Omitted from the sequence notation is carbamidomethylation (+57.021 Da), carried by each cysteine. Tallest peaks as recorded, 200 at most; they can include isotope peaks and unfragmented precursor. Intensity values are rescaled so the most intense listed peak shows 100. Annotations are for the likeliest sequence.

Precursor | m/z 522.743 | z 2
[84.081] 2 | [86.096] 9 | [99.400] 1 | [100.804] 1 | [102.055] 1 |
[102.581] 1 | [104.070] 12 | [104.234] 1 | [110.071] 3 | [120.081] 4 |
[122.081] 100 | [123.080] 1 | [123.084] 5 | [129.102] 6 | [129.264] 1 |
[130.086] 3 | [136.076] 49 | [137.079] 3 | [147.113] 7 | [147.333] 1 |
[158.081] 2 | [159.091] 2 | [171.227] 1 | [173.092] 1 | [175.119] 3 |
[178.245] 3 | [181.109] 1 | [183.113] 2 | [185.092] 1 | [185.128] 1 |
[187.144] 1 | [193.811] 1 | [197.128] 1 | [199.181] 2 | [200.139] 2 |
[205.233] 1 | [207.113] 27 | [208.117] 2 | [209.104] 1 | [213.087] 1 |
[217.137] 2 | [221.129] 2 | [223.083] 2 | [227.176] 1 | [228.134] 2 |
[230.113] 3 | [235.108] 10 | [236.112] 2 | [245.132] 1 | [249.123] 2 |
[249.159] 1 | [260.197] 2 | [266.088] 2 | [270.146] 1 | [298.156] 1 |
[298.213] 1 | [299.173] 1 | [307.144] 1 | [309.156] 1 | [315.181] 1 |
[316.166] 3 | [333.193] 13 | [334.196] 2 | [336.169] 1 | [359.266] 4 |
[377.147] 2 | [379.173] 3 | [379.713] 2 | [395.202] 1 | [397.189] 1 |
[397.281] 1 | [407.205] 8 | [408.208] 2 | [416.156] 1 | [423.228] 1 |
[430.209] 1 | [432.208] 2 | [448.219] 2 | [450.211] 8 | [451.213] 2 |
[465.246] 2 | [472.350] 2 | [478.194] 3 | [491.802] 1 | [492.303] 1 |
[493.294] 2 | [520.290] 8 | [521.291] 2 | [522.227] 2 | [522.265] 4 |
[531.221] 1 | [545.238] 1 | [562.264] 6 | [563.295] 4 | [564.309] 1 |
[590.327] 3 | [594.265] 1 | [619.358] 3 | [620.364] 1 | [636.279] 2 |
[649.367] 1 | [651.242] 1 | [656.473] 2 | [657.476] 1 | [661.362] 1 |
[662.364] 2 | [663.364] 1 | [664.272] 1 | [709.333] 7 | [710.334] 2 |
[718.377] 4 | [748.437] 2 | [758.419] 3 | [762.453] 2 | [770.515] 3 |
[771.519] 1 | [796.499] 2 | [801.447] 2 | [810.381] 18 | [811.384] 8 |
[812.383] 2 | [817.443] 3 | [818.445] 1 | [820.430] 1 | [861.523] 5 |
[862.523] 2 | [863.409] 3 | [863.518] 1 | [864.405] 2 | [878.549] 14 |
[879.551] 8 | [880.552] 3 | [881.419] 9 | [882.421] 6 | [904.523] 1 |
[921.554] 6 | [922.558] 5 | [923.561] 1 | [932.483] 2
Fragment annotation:
immonium K-NH3: 84.081
immonium F: 120.081
y1-H2O: 129.102
y1-NH3: 130.086
immonium Y: 136.076
immonium Y isotope: 137.079
y1: 147.113
immonium W: 159.091
a2: 207.113
a2 isotope: 208.117
b2: 235.108
b2 isotope: 236.112
y2-H2O: 315.181
y2-NH3: 316.166
y2: 333.193
y2 isotope: 334.196
int FND: 377.147
int NDW: 416.156
y3-H2O: 430.209
y7-H2O^2+: 432.208
y3: 448.219
int TFND: 478.194
y4-NH3: 545.238
y4: 562.264
y5: 709.333
y5 isotope: 710.334
y6: 810.381
y6 isotope: 811.384
y6 2nd isotope: 812.383
y7-H2O: 863.409
y7-H2O isotope: 864.405
y7: 881.419
y7 isotope: 882.421
Candidates, best first:
1. YATFNDWK (0.99)
Calculated monoisotopic mass: 1043.4712 Da | Matched intensity: 38% | Bond coverage: 7 of 7 | Neutral mass: 1043.471 Da

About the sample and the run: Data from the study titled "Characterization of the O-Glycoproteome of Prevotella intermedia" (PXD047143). Taxon: Prevotella intermedia ATCC 25611 = DSM 20706. Sample conditions: strain: ATCC 25611. The protease used was trypsin. The data come from Orbitrap Fusion Lumos.